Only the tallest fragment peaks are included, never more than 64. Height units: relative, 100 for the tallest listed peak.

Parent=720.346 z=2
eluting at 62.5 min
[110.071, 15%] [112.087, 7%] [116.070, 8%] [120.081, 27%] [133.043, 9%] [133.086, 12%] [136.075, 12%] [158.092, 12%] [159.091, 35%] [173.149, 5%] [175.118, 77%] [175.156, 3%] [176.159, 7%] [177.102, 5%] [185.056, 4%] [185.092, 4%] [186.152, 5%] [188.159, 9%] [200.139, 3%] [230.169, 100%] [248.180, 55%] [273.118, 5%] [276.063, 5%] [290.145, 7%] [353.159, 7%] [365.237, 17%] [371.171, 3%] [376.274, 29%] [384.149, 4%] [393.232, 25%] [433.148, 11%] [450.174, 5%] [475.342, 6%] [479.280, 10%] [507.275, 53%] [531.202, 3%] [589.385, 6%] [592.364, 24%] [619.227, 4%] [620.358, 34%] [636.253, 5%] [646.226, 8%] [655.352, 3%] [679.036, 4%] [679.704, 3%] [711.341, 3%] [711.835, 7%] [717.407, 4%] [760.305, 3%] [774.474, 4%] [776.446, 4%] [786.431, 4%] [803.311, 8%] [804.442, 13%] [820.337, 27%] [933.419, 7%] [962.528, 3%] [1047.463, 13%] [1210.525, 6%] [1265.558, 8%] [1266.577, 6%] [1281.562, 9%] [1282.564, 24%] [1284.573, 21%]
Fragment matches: imm. R-NH3 = 112.087, imm. C(cam) = 133.043, imm. Y = 136.075, y1-NH3 = 158.092, imm. W = 159.091, y1 = 175.118, internal PS = 185.092, tag ion = 230.169, y2-NH3 = 273.118, internal C[Carbamidomethyl]D = 276.063, y2 = 290.145, internal PSW-H2O = 353.159, a1 = 365.237, internal PSW = 371.171, b1 = 393.232, y3-NH3 = 433.148, y3 = 450.174, a2 = 479.280, b2 = 507.275, internal PSWC[Carbamidomethyl] = 531.202, a3 = 592.364, y4-NH3 = 619.227, b3 = 620.358, y4 = 636.253, internal PSWC[Carbamidomethyl]D = 646.226, p-H2O^2 = 711.341, p-NH3^2 = 711.835, b4 = 717.407, a5 = 776.446, b5-H2O = 786.431, y6-NH3 = 803.311, b5 = 804.442, y6 = 820.337, y7 = 933.419, y8 = 1047.463
Proposed peptide: [TMT6plex]-YNLPSWC[Carbamidomethyl]DR 0.99
Mods: a TMT 6/10/11-plex tag on the N-terminus and carbamidomethylation on C7 | Chemical formula: C61[13C]4H95N16[15N]O18S | Calculated monoisotopic mass: 1438.6866 Da | Explained intensity: 66% | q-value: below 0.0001 | Source protein: Phosphatidylinositol 3,4,5-trisphosphate 5-phosphatase 1 (Inpp5d, Q9ES52) | Protein's organism: Mus musculus | Residues whose order the peaks leave open: none

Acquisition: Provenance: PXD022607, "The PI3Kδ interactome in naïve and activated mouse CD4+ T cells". The material is from Mus musculus. Sample details: material: CD4+ T cell blasts; extract: streptavidin affinity purification; mixed: p110δ-AviTag vs control pull-down, unstimulated vs TCR-stimulated. The peptides result from digestion with trypsin. Instrument: Q Exactive Plus, HCD.